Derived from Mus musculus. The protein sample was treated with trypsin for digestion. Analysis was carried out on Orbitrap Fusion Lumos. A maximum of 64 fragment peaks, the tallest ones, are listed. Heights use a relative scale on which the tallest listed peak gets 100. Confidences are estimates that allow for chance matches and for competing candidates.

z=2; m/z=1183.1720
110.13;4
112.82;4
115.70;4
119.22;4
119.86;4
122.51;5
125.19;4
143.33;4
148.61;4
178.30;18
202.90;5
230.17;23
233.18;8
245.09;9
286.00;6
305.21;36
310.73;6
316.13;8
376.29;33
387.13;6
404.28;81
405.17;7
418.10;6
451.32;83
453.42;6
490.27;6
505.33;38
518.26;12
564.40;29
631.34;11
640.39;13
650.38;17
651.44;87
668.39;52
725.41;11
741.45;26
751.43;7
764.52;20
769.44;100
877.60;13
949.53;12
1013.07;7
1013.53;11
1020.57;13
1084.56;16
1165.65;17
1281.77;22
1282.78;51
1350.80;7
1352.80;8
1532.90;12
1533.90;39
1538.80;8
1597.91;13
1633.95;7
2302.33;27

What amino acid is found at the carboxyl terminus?
It is lysine (K).

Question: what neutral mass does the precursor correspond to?
The value is 2364.329 Da, the product of (m/z − 1.00728) and 2.

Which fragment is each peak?
451.32 [y1] | 564.40 [y2] | 651.44 [y3] | 764.52 [y4] | 877.60 [y5] | 1281.77 [y9] | 1352.80 [y10] | 404.28 [b1] | 505.33 [b2] | 668.39 [b3] | 769.44 [b4] | 1013.53 [b6] | 1084.56 [b7] | 1532.90 [y12-CH4SO] | 1633.95 [y13-CH4SO] | 650.38 [b3-H2O] | 751.43 [b4-H2O] | 949.53 [b6-CH4SO] | 1020.57 [b7-CH4SO] | 376.29 [a1] | 640.39 [a3] | 741.45 [a4] | 245.09 [int. PM[Oxidation]] | 316.13 [int. PM[Oxidation]A] | 405.17 [int. PGSY] | 518.26 [int. PGSYL] | 631.34 [int. PGSYLI] | 305.21 [tag ion]

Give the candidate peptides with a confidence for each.
[TMTpro]-VTYTPM[Oxidation]APGSYLISIK[TMTpro] (confidence 99%)

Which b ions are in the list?
b1, b2, b3, b4, b6 and b7.

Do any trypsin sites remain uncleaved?
Zero.